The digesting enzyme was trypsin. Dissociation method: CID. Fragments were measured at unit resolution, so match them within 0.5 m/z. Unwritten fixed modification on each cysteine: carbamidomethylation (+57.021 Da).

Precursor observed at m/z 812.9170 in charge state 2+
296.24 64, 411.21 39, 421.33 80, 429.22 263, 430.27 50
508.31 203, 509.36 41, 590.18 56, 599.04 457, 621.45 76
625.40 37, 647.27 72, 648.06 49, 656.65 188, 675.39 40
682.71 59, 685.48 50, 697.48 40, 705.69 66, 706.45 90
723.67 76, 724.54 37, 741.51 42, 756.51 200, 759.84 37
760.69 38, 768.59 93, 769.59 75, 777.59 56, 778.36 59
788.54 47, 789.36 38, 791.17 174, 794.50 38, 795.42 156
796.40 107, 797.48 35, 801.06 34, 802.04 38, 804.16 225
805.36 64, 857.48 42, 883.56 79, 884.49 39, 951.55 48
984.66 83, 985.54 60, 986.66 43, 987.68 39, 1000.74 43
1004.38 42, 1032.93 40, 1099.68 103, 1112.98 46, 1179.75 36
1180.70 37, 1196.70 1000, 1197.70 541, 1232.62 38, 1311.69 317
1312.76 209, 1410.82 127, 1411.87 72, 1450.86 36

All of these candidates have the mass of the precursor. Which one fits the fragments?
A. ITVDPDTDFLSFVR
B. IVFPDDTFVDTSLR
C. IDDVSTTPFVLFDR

A, peptide ITVDPDTDFLSFVR. The b and y ions that match come to 18 for A, 4 for B and 3 for C.

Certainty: 99%
Labelled peaks:
421.33  y3
621.45  y5
768.59  y6
883.56  y7
984.66  y8
1099.68  y9
1196.70  y10
599.04  y10(2+)
1311.69  y11
656.65  y11(2+)
1410.82  y12
756.51  y13(2+)
429.22  b4
857.48  b8
1450.86  b13
1179.75  y10-NH3
296.24  b3-H2O
411.21  b4-H2O
508.31  y4 or b5-H2O
804.16  prec-H2O(2+)
430.27  b4 13C
884.49  y7 13C
985.54  y8 13C
1197.70  y10 13C
1312.76  y11 13C
1411.87  y12 13C